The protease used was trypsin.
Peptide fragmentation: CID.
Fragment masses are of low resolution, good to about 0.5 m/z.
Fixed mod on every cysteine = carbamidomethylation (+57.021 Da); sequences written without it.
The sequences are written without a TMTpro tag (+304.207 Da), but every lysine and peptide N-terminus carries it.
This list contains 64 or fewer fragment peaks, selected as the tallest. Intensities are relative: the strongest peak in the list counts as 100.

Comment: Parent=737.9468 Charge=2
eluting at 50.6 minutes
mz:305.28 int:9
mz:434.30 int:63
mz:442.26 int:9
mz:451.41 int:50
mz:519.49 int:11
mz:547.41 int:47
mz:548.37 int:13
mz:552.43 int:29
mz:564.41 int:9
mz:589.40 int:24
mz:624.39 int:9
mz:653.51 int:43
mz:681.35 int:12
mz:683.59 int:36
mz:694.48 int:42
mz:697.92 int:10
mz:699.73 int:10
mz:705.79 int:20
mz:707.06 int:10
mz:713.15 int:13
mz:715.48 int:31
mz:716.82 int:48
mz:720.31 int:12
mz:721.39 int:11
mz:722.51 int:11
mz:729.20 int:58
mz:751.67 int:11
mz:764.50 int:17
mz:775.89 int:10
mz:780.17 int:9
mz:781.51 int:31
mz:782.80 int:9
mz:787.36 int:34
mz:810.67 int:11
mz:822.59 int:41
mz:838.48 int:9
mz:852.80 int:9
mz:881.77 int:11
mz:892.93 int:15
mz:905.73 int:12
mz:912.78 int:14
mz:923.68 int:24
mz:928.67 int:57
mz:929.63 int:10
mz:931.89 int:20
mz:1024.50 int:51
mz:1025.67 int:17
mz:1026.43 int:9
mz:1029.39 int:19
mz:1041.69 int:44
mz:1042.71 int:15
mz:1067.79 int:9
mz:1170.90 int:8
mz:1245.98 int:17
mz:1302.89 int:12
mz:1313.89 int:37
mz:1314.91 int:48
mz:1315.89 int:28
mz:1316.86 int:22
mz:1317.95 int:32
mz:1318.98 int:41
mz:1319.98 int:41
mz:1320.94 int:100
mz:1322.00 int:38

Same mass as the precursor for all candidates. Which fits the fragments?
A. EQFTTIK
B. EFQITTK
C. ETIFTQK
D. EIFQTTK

EIFQTTK, listed as D.

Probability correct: 99%
Peak assignments:
mz,ion
434.30,b(1)
451.41,y(1)
519.49,a(2)
547.41,b(2)
548.37,b(2) M+1
552.43,y(2)
653.51,y(3)
694.48,b(3)
729.20,p-H2O(2+)
764.50,y(4)-NH3
781.51,y(4)
822.59,b(4)
923.68,b(5)
928.67,y(5)
929.63,y(5) M+1
1024.50,b(6)
1025.67,b(6) M+1
1041.69,y(6)
1042.71,y(6) M+1